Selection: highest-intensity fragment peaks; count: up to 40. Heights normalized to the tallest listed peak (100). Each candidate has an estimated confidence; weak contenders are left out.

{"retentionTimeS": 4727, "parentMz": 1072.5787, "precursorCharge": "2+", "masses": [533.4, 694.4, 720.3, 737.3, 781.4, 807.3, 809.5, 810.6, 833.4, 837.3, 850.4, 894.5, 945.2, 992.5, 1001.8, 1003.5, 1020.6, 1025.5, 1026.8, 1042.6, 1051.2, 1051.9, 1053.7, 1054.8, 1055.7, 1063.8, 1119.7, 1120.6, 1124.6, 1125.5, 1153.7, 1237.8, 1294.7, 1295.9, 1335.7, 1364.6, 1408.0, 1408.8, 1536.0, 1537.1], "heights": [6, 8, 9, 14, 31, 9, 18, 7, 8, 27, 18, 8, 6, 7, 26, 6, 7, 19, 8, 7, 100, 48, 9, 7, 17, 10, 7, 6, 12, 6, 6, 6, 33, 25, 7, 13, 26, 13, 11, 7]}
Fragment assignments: 533.4 -> y4+ | 720.3 -> b6-NH3+ | 737.3 -> b6+ | 809.5 -> y6+ | 810.6 -> y6+ M+1 | 833.4 -> b7-NH3+ | 837.3 -> y14++ | 850.4 -> b7+ | 894.5 -> y15++ | 945.2 -> y16++ | 1001.8 -> y17++ | 1003.5 -> b9-NH3+ | 1020.6 -> b9+ | 1025.5 -> y8+ | 1063.8 -> prec-H2O++ | 1119.7 -> b10+ | 1120.6 -> b10+ M+1 | 1124.6 -> y9+ | 1125.5 -> y9+ M+1 | 1237.8 -> y10+ | 1294.7 -> y11+ | 1295.9 -> y11+ M+1 | 1335.7 -> b12+ | 1408.0 -> y12+ | 1408.8 -> y12+ M+1 | 1536.0 -> y13+ | 1537.1 -> y13+ M+1
Best hit: (+43.01)-VLTDHQIGLVTDYLWSLK, probability 0.85
Formula: C99H154N24O29; Monoisotopic mass: 2143.1314 Da; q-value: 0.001; From protein: Sulfur oxidation c-type cytochrome SoxX (BAE27_09490, A0A1E7YLZ6); Organism: Acidithiobacillus caldus; Measured neutral mass: 2143.143 Da

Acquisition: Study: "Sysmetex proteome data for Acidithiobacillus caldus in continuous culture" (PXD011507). The origin of the sample is Acidithiobacillus caldus. Reference proteome of the acidophilic sulfur-oxidising bacterium Acidithiobacillus caldus grown axenically in continuous culture, part of a biomining project studying planktonic and biofilm cells of single and mixed acidophile cultures on chalcopyrite. The sample: strain: DSM 8584; genome: GCF_000175575.2; setting: axenic continuous culture, 38 °C; medium: Mackintosh basal salt medium with 5 mM potassium tetrathionate, pH 2.0. Proteolysis was carried out with trypsin. Mass spectrometer: LTQ Orbitrap Elite. Fragmentation method: CID. MS2 resolution: low (0.5 m/z tolerance).